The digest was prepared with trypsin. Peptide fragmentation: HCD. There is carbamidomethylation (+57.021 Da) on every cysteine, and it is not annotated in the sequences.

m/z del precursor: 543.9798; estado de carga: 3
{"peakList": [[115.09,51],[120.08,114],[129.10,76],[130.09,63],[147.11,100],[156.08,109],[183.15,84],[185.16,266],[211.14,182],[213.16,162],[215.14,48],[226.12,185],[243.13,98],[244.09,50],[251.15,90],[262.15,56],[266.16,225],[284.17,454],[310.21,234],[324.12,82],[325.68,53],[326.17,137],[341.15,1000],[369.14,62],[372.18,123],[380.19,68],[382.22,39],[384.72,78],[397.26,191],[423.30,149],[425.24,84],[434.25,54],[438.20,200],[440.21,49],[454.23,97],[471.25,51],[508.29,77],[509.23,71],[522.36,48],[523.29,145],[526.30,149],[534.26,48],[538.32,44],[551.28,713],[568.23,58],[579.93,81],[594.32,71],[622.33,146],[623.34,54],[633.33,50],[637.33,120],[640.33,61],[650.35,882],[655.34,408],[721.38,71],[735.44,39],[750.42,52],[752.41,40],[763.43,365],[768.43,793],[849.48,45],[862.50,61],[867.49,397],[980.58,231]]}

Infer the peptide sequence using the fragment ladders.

The precursor at m/z 543.9798, charge 3+, has a neutral mass of 1628.918 Da.

The y-ion series, read from the C-terminus, with a start of 19.018 (water plus a proton):
y1 147.11: +128.09 = K
y2 284.17: +137.06 = H
y3 397.26: +113.09 = L/I
y4 526.30: +129.04 = E
y5 655.34: +129.04 = E
y6 768.43: +113.09 = L/I
y7 867.49: +99.06 = V
y8 980.58: +113.09 = L/I
What remains between the final y ion and the whole peptide (MH+)? 649.34 = a stretch that the mass alone does not identify

b ions read from the N-terminal end; the starting point is a proton (1.007):
b2 226.12: +225.11 = perhaps P + Q (order unknown)
b3 341.15: +115.03 = D
b4 438.20: +97.05 = P
b5 551.28: +113.08 = L/I
b6 650.35: +99.07 = V
b7 763.43: +113.08 = L/I
b8 862.50: +99.07 = V

What the steps support is <gap 225.11>DPLVLVLEELHK; they leave the rest open. Mass does not tell L from I, so L stands for either.

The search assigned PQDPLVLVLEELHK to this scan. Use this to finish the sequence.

- PQ: calculated 225.111, observed 225.11
Total: 1628.914 Da calculated, 1628.918 Da from the precursor.

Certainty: firm, 99%
Peak assignments: 147.11 -> y1; 284.17 -> y2; 397.26 -> y3; 526.30 -> y4; 655.34 -> y5; 768.43 -> y6; 384.72 -> y6 2+; 867.49 -> y7; 434.25 -> y7 2+; 980.58 -> y8; 226.12 -> b2; 341.15 -> b3; 438.20 -> b4; 551.28 -> b5; 650.35 -> b6; 763.43 -> b7; 862.50 -> b8; 129.10 -> y1-H2O; 130.09 -> y1-NH3; 266.16 -> y2-H2O; 508.29 -> y4-H2O; 637.33 -> y5-H2O; 750.42 -> y6-H2O; 849.48 -> y7-H2O; 324.12 -> b3-NH3; 534.26 -> b5-NH3; 633.33 -> b6-NH3; 523.29 -> a5; 735.44 -> a7; 183.15 -> internal PL-CO; 185.16 -> internal LV-CO; 211.14 -> internal PL; 213.16 -> internal LV; 215.14 -> internal LE-CO; 243.13 -> internal LE; 244.09 -> internal QD; 251.15 -> internal LH; 310.21 -> internal PLV; 326.17 -> internal DPL; 372.18 -> internal LEE; 380.19 -> internal ELH; 423.30 -> internal PLVL; 425.24 -> internal DPLV; 454.23 -> internal QDPL; 471.25 -> internal VLEE; 509.23 -> internal EELH; 522.36 -> internal PLVLV